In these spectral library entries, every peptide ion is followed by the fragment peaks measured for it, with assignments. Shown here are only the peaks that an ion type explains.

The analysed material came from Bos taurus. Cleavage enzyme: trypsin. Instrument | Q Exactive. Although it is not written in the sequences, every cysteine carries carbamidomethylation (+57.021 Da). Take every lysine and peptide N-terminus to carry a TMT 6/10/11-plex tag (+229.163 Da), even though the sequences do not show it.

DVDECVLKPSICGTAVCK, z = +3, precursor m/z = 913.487
133.043:4 <imm C(cam)>
185.092:2 <int. PS>
230.170:100 <whole tag>
345.197:16 <b(1)>
376.276:21 <y(1)>
416.272:3 <a(2)>
444.265:6 <b(2)>
471.352:2 <int. LK>
536.307:15 <y(2)>
559.292:22 <b(3)>
635.376:6 <y(3)>
661.346:3 <y(10)++>
688.333:8 <b(4)>
706.411:6 <y(4)>
709.392:41 <b(8)++>
801.437:5 <b(10)++>
807.451:3 <y(5)>
820.370:3 <a(5)>
839.972:6 <y(11)++>
848.369:11 <b(5)>
857.976:4 <b(11)++>
864.484:7 <y(6)>
896.509:3 <y(12)++>
897.016:3 <y(12)++ isotope>
907.488:3 <precursor-H2O+++>
907.814:6 <precursor-NH3+++>
919.440:5 <a(6)>
937.991:3 <b(12)++>
947.432:10 <b(6)>
1017.027:3 <b(14)++>
1024.515:11 <y(7)>
1026.063:2 <y(14)++>
1052.553:4 <b(15)++>
1060.521:10 <b(7)>
1090.589:4 <y(15)++>
1102.076:2 <b(16)++>
1102.569:3 <b(16)++ isotope>
1137.598:3 <y(8)>
1148.093:3 <y(16)++>
1197.629:2 <y(17)++>
1224.632:3 <y(9)>
1321.682:29 <y(10)>
1417.774:5 <b(8)>
Match confidence: 0.99

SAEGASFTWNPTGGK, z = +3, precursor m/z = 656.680
120.081:64 <imm F>
159.092:100 <imm W>
171.113:10 <int. PT-CO>
181.097:3 <int. PT-H2O>
199.108:6 <int. PT>
212.104:3 <int. NP>
230.170:68 <whole tag>
231.113:4 <int. FT-H2O>
249.124:4 <int. FT>
260.140:6 <int. TW-CO>
288.135:4 <int. TW>
289.208:3 <a(1)>
301.130:6 <int. WN>
317.202:7 <b(1)>
344.714:13 <y(5)++>
376.276:18 <y(1)>
388.238:7 <b(2)>
433.297:14 <y(2)>
490.320:38 <y(3)>
517.283:13 <b(3)>
574.301:15 <b(4)>
591.367:29 <y(4)>
617.347:7 <a(5)>
645.341:27 <b(5)>
670.409:5 <y(5)-H2O>
688.419:63 <y(5)>
714.361:16 <b(6)-H2O>
732.373:38 <b(6)>
785.435:3 <y(6)-NH3>
802.462:9 <y(6)>
851.447:8 <a(7)>
879.441:16 <b(7)>
952.492:4 <a(8)>
962.479:20 <b(8)-H2O>
980.489:23 <b(8)>
1280.616:4 <b(10)>
Match confidence: 0.99

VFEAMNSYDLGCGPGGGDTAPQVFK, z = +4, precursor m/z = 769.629
101.071:11 <imm Q>
102.056:5 <imm E>
104.053:19 <imm M>
120.081:39 <imm F>
133.043:10 <imm C(cam)>
136.076:100 <imm Y>
141.102:5 <int. AP-CO>
155.082:13 <int. GP>
169.097:5 <int. AP>
184.072:9 <int. NS-H2O>
198.124:11 <int. PQ-CO>
202.083:6 <int. NS>
212.103:8 <int. GPG>
223.108:8 <int. SY-CO>
226.119:50 <int. PQ>
230.171:70 <whole tag>
246.090:5 <int. MN>
251.103:5 <int. SY>
262.177:4 <y(2)++>
269.125:11 <int. GPGG>
279.098:4 <int. YD>
301.245:6 <a(1)>
325.187:12 <int. PQV>
329.239:16 <b(1)>
366.133:9 <int. SYD>
376.276:62 <y(1)>
384.152:24 <int. PGGGD>
415.753:7 <y(5)-NH3++>
424.266:23 <y(5)++>
476.309:8 <b(2)>
480.170:4 <int. NSYD>
523.345:71 <y(2)>
577.357:4 <a(3)>
605.350:26 <b(3)>
622.414:41 <y(3)>
676.388:47 <b(4)>
701.879:4 <y(12)++>
702.380:5 <y(12)++ isotope>
733.447:9 <y(4)-NH3>
750.473:10 <y(4)>
807.429:32 <b(5)>
847.525:53 <y(5)>
918.560:7 <y(6)>
921.470:18 <b(6)>
990.493:8 <b(7)-H2O>
1008.505:12 <b(7)>
1019.607:4 <y(7)>
1286.595:22 <b(9)>
Match confidence: 0.99

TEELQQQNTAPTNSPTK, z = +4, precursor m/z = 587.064
101.071:33 <imm Q>
102.055:8 <imm E>
230.170:100 <whole tag>
287.691:22 <y(3)++>
295.138:6 <int. PTN-H2O>
313.150:8 <int. PTN>
322.203:5 <y(4)-H2O++>
331.217:13 <b(1)>
376.276:36 <y(1)>
400.183:8 <int. PTNS>
459.316:5 <y(2)-H2O>
460.260:19 <b(2)>
477.323:36 <y(2)>
478.273:3 <y(7)-H2O++>
556.361:6 <y(3)-H2O>
561.308:13 <a(3)>
574.376:55 <y(3)>
589.302:73 <b(3)>
661.408:12 <y(4)>
674.391:9 <a(4)>
684.372:4 <b(4)-H2O>
702.387:41 <b(4)>
757.435:5 <y(5)-H2O>
758.427:4 <y(5)-NH3>
830.446:25 <b(5)>
876.500:3 <y(6)>
958.502:12 <b(6)>
973.550:8 <y(7)>
1086.558:4 <b(7)>
Match confidence: 0.99